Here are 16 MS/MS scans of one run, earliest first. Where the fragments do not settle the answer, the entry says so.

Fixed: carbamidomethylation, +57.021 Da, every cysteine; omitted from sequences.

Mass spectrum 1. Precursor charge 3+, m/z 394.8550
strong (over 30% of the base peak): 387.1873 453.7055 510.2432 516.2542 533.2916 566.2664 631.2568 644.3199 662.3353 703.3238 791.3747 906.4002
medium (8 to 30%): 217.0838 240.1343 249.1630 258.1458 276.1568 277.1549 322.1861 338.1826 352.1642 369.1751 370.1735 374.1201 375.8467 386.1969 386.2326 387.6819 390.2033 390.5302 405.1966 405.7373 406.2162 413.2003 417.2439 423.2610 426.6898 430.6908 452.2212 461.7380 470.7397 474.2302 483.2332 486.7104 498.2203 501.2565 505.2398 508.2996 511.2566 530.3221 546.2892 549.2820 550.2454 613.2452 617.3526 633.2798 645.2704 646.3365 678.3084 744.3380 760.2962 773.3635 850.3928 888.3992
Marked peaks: y2 +EK = 276.1568 | y3 +E = 405.1966 | y4 +K = 533.2916 | y5 +E = 662.3353 | y6 +E = 791.3747 | y7 +D = 906.4002 | y7²⁺ = 453.7055 | y8²⁺ +L = 510.2432 | b2 +YL = 277.1549 | y2-H2O = 258.1458 | y3-H2O = 387.1873 | y5-H2O = 644.3199 | y6-H2O = 773.3635 | y6-NH3²⁺ = 387.6819 | y7-H2O = 888.3992 | a2 = 249.1630 | internal-DEE = 374.1201
Possible identities:
- YLDEEKEEK (firm, 99%)
PTMs: none; Bonds covered: 7 of 8; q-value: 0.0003

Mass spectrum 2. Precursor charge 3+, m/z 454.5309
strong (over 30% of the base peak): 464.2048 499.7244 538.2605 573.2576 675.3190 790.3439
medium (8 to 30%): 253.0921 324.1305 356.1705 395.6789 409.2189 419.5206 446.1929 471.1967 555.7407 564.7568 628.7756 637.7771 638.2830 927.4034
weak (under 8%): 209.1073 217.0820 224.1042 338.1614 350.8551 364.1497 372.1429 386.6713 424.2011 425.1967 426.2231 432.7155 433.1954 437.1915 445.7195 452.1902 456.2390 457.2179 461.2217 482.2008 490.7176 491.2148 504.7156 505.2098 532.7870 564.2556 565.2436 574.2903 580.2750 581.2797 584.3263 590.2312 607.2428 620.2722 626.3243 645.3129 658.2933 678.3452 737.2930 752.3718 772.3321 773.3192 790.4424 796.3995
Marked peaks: y3 +SFR = 409.2189 | y4 +E = 538.2605 | y5 +H = 675.3190 | y5²⁺ = 338.1614 | y6 +D = 790.3439 | y6²⁺ = 395.6789 | y7 +H = 927.4034 | y7²⁺ = 464.2048 | y8²⁺ +A = 499.7244 | y9²⁺ +F = 573.2576 | y10²⁺ +E = 637.7771 | b2 +SE = 217.0820 | b3 +F = 364.1497 | y5-NH3 = 658.2933 | y6-H2O = 772.3321 | y6-NH3 = 773.3192 | y6-H2O²⁺ = 386.6713 | y8-H2O²⁺ = 490.7176 | y8-NH3²⁺ = 491.2148 | y9-H2O²⁺ = 564.2556 | y10-H2O²⁺ = 628.7756 | internal-HD = 253.0921 | internal-AHD = 324.1305 | internal-FAH = 356.1705 | internal-FAHD = 471.1967 | y10²⁺ M+1 = 638.2830
Possible identities:
- SEFAHDHESFR (firm, 99%)
PTMs: none; Bonds covered: 8 of 10; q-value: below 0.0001

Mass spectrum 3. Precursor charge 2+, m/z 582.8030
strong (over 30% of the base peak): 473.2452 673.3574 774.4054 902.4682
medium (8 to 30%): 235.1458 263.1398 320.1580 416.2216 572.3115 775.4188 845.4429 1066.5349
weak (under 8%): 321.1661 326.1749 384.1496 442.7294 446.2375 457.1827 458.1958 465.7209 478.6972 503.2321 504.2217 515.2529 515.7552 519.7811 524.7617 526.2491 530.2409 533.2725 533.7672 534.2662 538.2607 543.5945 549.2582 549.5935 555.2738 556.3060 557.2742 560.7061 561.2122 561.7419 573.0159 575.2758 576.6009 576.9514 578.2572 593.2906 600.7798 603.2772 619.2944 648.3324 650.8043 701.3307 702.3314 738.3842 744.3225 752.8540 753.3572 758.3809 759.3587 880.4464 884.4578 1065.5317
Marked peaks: y4 = 416.2216 | y5 +G = 473.2452 | y6 +V = 572.3115 | y7 +T = 673.3574 | y8 +T = 774.4054 | y9 +A = 845.4429 | y10 +G = 902.4682 | y11 +Y = 1065.5317 | y11²⁺ = 533.2725 | b2 +VY = 263.1398 | b3 +G = 320.1580 | b6 +ATT = 593.2906 | y10-H2O = 884.4578 | y10-H2O²⁺ = 442.7294 | y11-NH3²⁺ = 524.7617 | b6-H2O = 575.2758 | a2 = 235.1458 | y11 M+1 = 1066.5349
Possible identities:
- VYGATTVGPGSR (firm, 99%)
PTMs: none; Bonds covered: 8 of 11; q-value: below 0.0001

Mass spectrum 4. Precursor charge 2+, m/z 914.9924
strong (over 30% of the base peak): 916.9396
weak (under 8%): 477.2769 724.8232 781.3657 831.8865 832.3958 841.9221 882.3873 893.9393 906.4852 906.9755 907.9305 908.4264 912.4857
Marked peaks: b9 = 912.4857 | p-NH3²⁺ = 906.4852
Possible identities:
- NKGNLGNITSTGPVTIDK (tentative, 60%)

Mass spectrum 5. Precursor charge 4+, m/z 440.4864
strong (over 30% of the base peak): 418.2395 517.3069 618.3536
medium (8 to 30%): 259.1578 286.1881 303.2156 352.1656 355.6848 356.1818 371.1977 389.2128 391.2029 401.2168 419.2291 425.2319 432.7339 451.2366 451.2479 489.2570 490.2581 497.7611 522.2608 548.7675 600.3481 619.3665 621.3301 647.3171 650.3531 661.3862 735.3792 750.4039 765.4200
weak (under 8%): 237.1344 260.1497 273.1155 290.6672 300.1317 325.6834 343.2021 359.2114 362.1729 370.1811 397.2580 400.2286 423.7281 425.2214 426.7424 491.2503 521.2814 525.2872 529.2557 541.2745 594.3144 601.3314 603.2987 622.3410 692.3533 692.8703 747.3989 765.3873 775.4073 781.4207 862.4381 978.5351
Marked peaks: y2 +RK = 303.2156 | y3 +D = 418.2395 | y4 +V = 517.3069 | y4²⁺ = 259.1578 | y5 +T = 618.3536 | y6 +F = 765.4200 | y8 +VN = 978.5351 | y9²⁺ +A = 525.2872 | y13²⁺ = 750.4039 | b3 +MKV = 359.2114 | b6²⁺ +DVH = 355.6848 | b7²⁺ +A = 391.2029 | b9²⁺ +VN = 497.7611 | y2-NH3 = 286.1881 | y3-H2O = 400.2286 | y3-NH3 = 401.2168 | y5-H2O = 600.3481 | y5-NH3 = 601.3314 | y7-NH3 = 862.4381 | b6-H2O = 692.3533 | internal-VH = 237.1344
Possible identities:
- MKVDVHAVNFTVDRK (firm, 99%)
PTMs: none; Bonds covered: 9 of 14; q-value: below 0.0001

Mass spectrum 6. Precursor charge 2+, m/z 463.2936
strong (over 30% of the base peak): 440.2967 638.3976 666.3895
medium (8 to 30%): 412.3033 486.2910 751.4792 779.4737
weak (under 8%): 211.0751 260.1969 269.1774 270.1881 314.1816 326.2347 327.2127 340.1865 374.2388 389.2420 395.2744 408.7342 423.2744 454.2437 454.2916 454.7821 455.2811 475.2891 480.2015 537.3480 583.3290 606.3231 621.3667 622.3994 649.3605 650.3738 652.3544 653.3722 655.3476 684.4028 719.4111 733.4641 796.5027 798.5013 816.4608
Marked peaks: y2 +LK = 260.1969 | y3 +E = 389.2420 | y4 +P = 486.2910 | b2 +RL = 270.1881 | b3 +G = 327.2127 | b4 +I = 440.2967 | b5 +P = 537.3480 | b5²⁺ = 269.1774 | b6 +E = 666.3895 | b7 +L = 779.4737 | b4-NH3 = 423.2744 | b6-NH3 = 649.3605 | a4 = 412.3033 | a6 = 638.3976 | a7 = 751.4792 | p-H2O²⁺ = 454.2916 | p-NH3²⁺ = 454.7821 | internal-IPE = 340.1865
Possible identities:
- RLGIPELK (firm, 99%)
PTMs: none; Bonds covered: 6 of 7; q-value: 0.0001

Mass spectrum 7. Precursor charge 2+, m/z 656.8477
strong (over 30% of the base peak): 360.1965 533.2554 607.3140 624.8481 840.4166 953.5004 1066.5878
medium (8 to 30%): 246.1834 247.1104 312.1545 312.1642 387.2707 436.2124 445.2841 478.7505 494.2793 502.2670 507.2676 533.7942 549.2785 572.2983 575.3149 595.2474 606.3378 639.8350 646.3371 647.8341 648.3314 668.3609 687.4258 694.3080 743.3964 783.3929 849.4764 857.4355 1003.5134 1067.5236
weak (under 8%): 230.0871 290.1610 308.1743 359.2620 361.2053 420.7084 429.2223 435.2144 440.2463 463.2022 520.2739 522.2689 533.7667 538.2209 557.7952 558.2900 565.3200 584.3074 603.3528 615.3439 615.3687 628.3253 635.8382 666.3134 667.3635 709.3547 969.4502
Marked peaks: y2 +VK = 246.1834 | y3 +D = 361.2053 | y5 +GD = 533.2554 | y6 +L = 646.3371 | y7 +H = 783.3929 | y8 +G = 840.4166 | y8²⁺ = 420.7084 | y9 +I = 953.5004 | y10 +L = 1066.5878 | y10²⁺ = 533.7942 | y11²⁺ +M(ox) = 607.3140 | b2 +VM(ox) = 247.1104 | b3 +L = 360.1965 | b6 +IGH = 667.3635 | b10 = 1067.5236 | y6-H2O = 628.3253 | y11-CH4SO²⁺ = 575.3149 | b10-CH4SO = 1003.5134 | p-CH4SO²⁺ = 624.8481 | p-H2O²⁺ = 647.8341 | p-NH3²⁺ = 648.3314
Possible identities:
- VM(ox)LIGHLGDDVK (firm, 99%)
PTMs: oxidation on M2; Bonds covered: 9 of 11; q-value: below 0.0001

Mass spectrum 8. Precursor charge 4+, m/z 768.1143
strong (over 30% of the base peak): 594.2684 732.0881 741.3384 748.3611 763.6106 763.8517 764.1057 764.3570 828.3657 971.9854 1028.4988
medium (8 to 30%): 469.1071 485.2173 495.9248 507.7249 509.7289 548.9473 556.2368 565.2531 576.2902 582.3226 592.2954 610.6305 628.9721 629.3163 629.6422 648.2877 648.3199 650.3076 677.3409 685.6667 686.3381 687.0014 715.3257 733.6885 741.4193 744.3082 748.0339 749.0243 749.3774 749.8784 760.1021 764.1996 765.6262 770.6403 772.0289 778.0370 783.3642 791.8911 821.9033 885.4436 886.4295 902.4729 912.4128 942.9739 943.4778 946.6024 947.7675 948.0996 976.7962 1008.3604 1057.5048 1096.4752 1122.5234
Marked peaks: y6 = 594.2684 | y7 +F = 741.3384 | y8 +S = 828.3657 | y9²⁺ +W = 507.7249 | b11²⁺ = 650.3076 | b14²⁺ +TLE = 821.9033 | b15²⁺ +E = 886.4295 | b16²⁺ +L = 942.9739 | b16³⁺ = 628.9721 | b18²⁺ +GN = 1028.4988 | b19³⁺ +W = 748.0339 | b24³⁺ = 912.4128 | y10-NH3²⁺ = 556.2368 | b13-H2O²⁺ = 748.3611 | p-H2O⁴⁺ = 763.6106 | p-NH3⁴⁺ = 763.8517 | p-NH3⁴⁺ M+1 = 764.1057 | p-NH3⁴⁺ M+2 = 764.3570 | b16²⁺ M+1 = 943.4778
Possible identities:
- TKVEEHENFKGTLEELGNWSFDGSSTK (good, 90%)
PTMs: none; Bonds covered: 9 of 26; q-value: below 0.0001

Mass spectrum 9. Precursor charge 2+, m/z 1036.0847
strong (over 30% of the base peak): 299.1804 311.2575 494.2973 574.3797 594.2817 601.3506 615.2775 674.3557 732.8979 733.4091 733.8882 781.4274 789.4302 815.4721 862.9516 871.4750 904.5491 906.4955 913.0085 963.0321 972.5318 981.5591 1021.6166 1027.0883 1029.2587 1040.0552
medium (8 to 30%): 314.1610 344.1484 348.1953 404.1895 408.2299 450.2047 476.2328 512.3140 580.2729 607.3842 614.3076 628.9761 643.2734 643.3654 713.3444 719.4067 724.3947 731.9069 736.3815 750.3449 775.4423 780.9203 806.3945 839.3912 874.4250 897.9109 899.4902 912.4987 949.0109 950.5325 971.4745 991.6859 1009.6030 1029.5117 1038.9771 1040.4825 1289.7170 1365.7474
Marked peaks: y4 = 494.2973 | y5 +I = 607.3842 | y8 +PTV = 904.5491 | b4 = 512.3140 | b5 +M = 643.3654 | b8 +PLQ = 981.5591 | b13²⁺ = 732.8979 | b14²⁺ +I = 789.4302 | b16²⁺ +YA = 906.4955 | b17²⁺ +L = 963.0321 | b12-H2O²⁺ = 674.3557 | b13-NH3²⁺ = 724.3947 | b14-NH3²⁺ = 780.9203 | p-H2O²⁺ = 1027.0883 | b14-NH3²⁺ M+1 = 781.4274
Possible identities:
- LRLEMPLQADPTVIYALK (good, 90%)
PTMs: none; Bonds covered: 8 of 17; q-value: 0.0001

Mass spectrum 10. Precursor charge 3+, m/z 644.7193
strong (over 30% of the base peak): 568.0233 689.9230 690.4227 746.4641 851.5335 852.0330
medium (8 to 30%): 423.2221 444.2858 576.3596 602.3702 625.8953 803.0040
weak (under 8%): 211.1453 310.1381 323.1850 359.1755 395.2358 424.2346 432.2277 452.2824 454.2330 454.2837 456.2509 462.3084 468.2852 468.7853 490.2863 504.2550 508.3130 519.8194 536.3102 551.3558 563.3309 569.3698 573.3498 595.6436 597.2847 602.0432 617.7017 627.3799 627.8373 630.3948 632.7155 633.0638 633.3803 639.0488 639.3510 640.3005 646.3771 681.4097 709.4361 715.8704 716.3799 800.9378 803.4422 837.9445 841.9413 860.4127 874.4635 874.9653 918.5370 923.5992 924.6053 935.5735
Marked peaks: y4 = 444.2858 | y8 = 923.5992 | y8²⁺ = 462.3084 | y9²⁺ +D = 519.8194 | y10²⁺ +I = 576.3596 | y11²⁺ +V = 625.8953 | y12²⁺ +Q = 689.9230 | y13²⁺ +I = 746.4641 | y14²⁺ +L = 803.0040 | y15²⁺ +P = 851.5335 | y15³⁺ = 568.0233 | y12-NH3²⁺ = 681.4097 | b3-H2O = 310.1381 | b4-H2O = 423.2221 | b5-H2O = 536.3102 | p-NH3³⁺ = 639.0488 | internal-PLIQ = 452.2824 | internal-PLIQV = 551.3558 | y12²⁺ M+1 = 690.4227 | y15²⁺ M+1 = 852.0330
Possible identities:
- ETPLIQVIDRPILPLSK (firm, 99%)
PTMs: none; Bonds covered: 9 of 16; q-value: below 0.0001

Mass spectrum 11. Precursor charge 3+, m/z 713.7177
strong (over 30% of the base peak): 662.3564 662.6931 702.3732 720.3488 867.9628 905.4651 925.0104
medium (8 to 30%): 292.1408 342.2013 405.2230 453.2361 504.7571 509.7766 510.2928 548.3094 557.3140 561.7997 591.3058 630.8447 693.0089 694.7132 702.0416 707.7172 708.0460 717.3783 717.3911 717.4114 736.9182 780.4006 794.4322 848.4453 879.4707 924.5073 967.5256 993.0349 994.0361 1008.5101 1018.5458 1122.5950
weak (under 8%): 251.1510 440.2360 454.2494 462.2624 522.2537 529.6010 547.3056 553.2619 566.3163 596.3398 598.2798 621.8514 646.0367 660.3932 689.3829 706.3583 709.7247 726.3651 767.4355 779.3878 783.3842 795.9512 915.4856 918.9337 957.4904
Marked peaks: y4 = 462.2624 | y5 +E = 591.3058 | y6 +E = 720.3488 | y7 +K = 848.4453 | y8 +G = 905.4651 | y8²⁺ = 453.2361 | y9 +I = 1018.5458 | y9²⁺ = 509.7766 | y10²⁺ +I = 566.3163 | y11²⁺ +E = 630.8447 | y13²⁺ +IV = 736.9182 | y14²⁺ +D = 794.4322 | y15²⁺ +F = 867.9628 | y16²⁺ +L = 924.5073 | y17²⁺ +H = 993.0349 | y17³⁺ = 662.3564 | y18³⁺ +P = 694.7132 | b3 +GPH = 292.1408 | b4 +L = 405.2230 | b7 +FDI = 780.4006 | b8 +V = 879.4707 | b8²⁺ = 440.2360 | b9 +E = 1008.5101 | b9²⁺ = 504.7571 | y10-H2O²⁺ = 557.3140 | p-H2O³⁺ = 707.7172 | p-NH3³⁺ = 708.0460 | internal-HL = 251.1510 | internal-IVE = 342.2013 | y17³⁺ M+1 = 662.6931 | y16²⁺ M+1 = 925.0104
Possible identities:
- GPHLFDIVEIIGKEETVSR (firm, 99%)
PTMs: none; Bonds covered: 15 of 18; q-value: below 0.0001

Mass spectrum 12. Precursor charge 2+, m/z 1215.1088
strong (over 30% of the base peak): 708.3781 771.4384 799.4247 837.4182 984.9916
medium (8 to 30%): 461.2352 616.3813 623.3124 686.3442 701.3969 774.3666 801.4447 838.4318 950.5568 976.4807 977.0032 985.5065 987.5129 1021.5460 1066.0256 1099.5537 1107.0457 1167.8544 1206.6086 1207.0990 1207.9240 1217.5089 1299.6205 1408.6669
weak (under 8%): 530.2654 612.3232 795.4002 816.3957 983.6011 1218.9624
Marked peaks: y6 = 708.3781 | y7 +E = 837.4182 | y9 +AL = 1021.5460 | y11 +YD = 1299.6205 | y17²⁺ = 984.9916 | b4 = 461.2352 | b6 +PQ = 686.3442 | b7 +L = 799.4247 | b12 = 1408.6669 | y17-NH3²⁺ = 976.4807 | a7 = 771.4384 | p-NH3²⁺ = 1206.6086
Possible identities:
- AFELPQLPYAYDALEPHIDAR (good, 90%)
PTMs: none; Bonds covered: 7 of 20; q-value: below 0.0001

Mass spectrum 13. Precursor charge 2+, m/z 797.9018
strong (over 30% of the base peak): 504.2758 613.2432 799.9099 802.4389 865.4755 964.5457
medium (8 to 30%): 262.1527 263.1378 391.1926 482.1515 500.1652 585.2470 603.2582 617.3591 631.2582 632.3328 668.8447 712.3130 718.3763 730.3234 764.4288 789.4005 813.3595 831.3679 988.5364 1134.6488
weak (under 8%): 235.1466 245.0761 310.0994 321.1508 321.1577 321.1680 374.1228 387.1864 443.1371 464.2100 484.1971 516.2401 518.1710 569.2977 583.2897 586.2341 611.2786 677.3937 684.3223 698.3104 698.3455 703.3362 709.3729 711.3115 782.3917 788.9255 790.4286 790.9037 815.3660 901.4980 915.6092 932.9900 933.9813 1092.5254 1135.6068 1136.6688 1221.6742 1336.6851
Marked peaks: y2 +SR = 262.1527 | y3 +E = 391.1926 | y4 +L = 504.2758 | y5 +I = 617.3591 | y6 +F = 764.4288 | y7 +T = 865.4755 | y8 +V = 964.5457 | y10 +GL = 1134.6488 | y11 +S = 1221.6742 | b2 +ED = 245.0761 | b3 +E = 374.1228 | b5 +SG = 518.1710 | b6 +L = 631.2582 | b7 +V = 730.3234 | b8 +T = 831.3679 | b4-H2O = 443.1371 | b5-H2O = 500.1652 | b6-H2O = 613.2432 | b7-H2O = 712.3130 | b8-H2O = 813.3595 | a6 = 603.2582 | internal-ESGL = 387.1864
Possible identities:
- EDESGLVTFILESR (firm, 99%)
PTMs: none; Bonds covered: 11 of 13; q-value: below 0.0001

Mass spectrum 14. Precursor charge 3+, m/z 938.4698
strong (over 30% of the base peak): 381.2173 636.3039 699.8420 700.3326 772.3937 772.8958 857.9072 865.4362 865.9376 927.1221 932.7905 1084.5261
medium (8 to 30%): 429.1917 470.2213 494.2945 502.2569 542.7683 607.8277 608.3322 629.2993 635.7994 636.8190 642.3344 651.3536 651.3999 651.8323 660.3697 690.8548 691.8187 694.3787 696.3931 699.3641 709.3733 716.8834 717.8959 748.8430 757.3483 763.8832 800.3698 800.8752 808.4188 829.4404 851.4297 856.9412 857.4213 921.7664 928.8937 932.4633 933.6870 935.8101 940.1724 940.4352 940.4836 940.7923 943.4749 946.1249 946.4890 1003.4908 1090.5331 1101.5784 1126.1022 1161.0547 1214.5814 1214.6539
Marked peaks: y3 +FSK = 381.2173 | y4 +L = 494.2945 | y6 +AE = 694.3787 | y7 +N = 808.4188 | y9 +FE = 1084.5261 | y9²⁺ = 542.7683 | y10²⁺ +W = 635.7994 | y11²⁺ +Q = 699.8420 | y13²⁺ +SN = 800.3698 | b10 = 1101.5784 | b11 +L = 1214.6539 | b11²⁺ = 607.8277 | b12²⁺ +S = 651.3536 | b14²⁺ +NQ = 772.3937 | b15²⁺ +W = 865.4362 | b17²⁺ +FE = 1003.4908 | b12-H2O²⁺ = 642.3344 | b13-H2O²⁺ = 699.3641 | b14-NH3²⁺ = 763.8832 | b15-NH3²⁺ = 856.9412 | p-H2O³⁺ = 932.4633 | p-NH3³⁺ = 932.7905 | internal-PDGTV = 470.2213 | b11²⁺ M+1 = 608.3322 | b14²⁺ M+1 = 772.8958 | y13²⁺ M+1 = 800.8752 | b15²⁺ M+1 = 865.9376
Possible identities:
- WGFLKPDGTVLSNQWFENAELFSK (good, 90%)
PTMs: none; Bonds covered: 10 of 23; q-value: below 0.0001

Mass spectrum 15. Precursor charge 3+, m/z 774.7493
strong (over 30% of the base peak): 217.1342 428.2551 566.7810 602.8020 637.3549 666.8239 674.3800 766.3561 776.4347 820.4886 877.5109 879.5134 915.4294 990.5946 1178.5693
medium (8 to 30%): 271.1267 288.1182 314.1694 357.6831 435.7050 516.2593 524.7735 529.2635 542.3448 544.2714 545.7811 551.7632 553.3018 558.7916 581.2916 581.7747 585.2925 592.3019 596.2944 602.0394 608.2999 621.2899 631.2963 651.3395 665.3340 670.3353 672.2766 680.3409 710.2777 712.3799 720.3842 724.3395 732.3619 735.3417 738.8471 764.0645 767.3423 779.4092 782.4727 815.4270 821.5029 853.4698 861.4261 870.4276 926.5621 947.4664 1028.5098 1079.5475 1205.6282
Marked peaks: y8 = 820.4886 | y9 +G = 877.5109 | y10 +L = 990.5946 | b6 = 585.2925 | b7 +F = 732.3619 | b11²⁺ = 566.7810 | b12²⁺ +E = 631.2963 | b13²⁺ +A = 666.8239 | b7-H2O²⁺ = 357.6831 | b9-NH3 = 915.4294 | b10-NH3 = 1028.5098 | b22-H2O²⁺ = 1079.5475 | internal-SEA = 288.1182 | internal-EAI = 314.1694
Possible identities:
- QKGAAEFEAISEALGGSLIFVGK (good, 90%)
PTMs: none; Bonds covered: 7 of 22; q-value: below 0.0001

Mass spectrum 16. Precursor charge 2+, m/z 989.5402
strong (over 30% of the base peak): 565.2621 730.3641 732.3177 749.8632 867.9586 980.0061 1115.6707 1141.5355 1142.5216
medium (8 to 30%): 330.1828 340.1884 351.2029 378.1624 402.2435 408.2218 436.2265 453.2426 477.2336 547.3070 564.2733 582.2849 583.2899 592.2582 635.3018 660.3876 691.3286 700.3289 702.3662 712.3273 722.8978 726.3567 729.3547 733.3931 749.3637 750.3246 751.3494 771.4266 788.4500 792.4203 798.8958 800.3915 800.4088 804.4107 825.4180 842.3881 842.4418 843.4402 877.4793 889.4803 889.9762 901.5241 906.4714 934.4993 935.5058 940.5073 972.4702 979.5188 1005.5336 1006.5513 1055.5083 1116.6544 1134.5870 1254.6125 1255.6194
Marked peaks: y5 = 547.3070 | y6 +L = 660.3876 | y7 +Q = 788.4500 | y8 +I = 901.5241 | y10 +TL = 1115.6707 | y16²⁺ = 889.4803 | b4 = 477.2336 | b5 +D = 592.2582 | b7 +GT = 750.3246 | y7-NH3 = 771.4266 | b3-H2O = 330.1828 | b7-H2O = 732.3177 | y16²⁺ M+1 = 889.9762
Possible identities:
- VTFEDGTITLIQLELTGK (firm, 99%)
PTMs: none; Bonds covered: 9 of 17; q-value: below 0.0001
Apparently also in the isolation window: QNPIEFIEAGDIGAAVGFK (2+), giving y3 = 351.2029 | b4 = 453.2426 | b5 = 582.2849 | b6 = 729.3547 | b7 = 842.4418 | y9 = 877.4793 | y10 = 934.4993 | y11 = 1005.5336

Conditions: Sample species: Flavobacterium sp. F52. The sample: strain: DSM2064 (UW101); material: whole cells; medium: minimal A medium with xyloglucan. The proteins were cleaved with trypsin. Spectrometer: Orbitrap Fusion.